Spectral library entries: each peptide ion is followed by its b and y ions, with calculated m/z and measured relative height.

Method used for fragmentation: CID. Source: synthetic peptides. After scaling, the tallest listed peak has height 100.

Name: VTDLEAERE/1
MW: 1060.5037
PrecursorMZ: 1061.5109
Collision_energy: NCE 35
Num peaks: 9
304.162 2 y2
504.241 18 y4
558.277 2 b5
629.314 2 b6
633.284 2 y5
746.368 100 y6
758.357 2 b7
861.395 7 y7
914.458 18 b8

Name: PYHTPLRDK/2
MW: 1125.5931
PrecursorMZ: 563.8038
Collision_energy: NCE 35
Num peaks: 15
261.123 12 b2
262.140 4 y2
398.182 33 b3
418.241 4 y3
433.746 96 y7 2+
490.751 79 b8 2+
499.230 96 b4
515.277 71 y8 2+
531.325 42 y4
628.378 100 y5
729.425 75 y6
865.468 8 b7
866.484 38 y7
980.495 17 b8
1029.548 12 y8

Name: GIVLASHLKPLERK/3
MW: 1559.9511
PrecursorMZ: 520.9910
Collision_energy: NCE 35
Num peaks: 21
171.113 6 b2
270.181 12 b3
303.214 1 y2
321.700 11 y5 2+
383.265 3 b4
385.748 2 y6 2+
432.257 1 y3
442.290 2 y7 2+
454.302 2 b5
460.290 2 b9 2+
510.819 4 y8 2+
545.341 2 y4
554.335 8 y9 2+
589.854 30 y10 2+
642.393 21 y5
646.396 78 y11 2+
678.393 2 b7
695.930 100 y12 2+
707.930 1 b13 2+
791.477 5 b8
919.572 3 b9

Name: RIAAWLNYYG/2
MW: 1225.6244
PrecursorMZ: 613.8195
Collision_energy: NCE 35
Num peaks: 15
239.103 13 y2
341.230 2 b3
402.166 6 y3
412.267 5 b4
413.240 3 b7 2+
494.772 44 b8 2+
516.209 6 y4
576.303 100 b9 2+
598.346 13 b5
629.293 7 y5
711.430 15 b6
815.372 5 y6
825.473 18 b7
886.409 2 y7
988.536 48 b8

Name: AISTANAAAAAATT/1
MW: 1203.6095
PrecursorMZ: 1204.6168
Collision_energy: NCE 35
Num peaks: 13
505.262 1 y6
558.288 4 b6
576.299 2 y7
629.325 3 b7
647.336 2 y8
700.362 8 b8
761.379 2 y9
771.400 18 b9
842.437 40 b10
913.474 59 b11
984.511 92 b12
1020.496 7 y12
1085.559 100 b13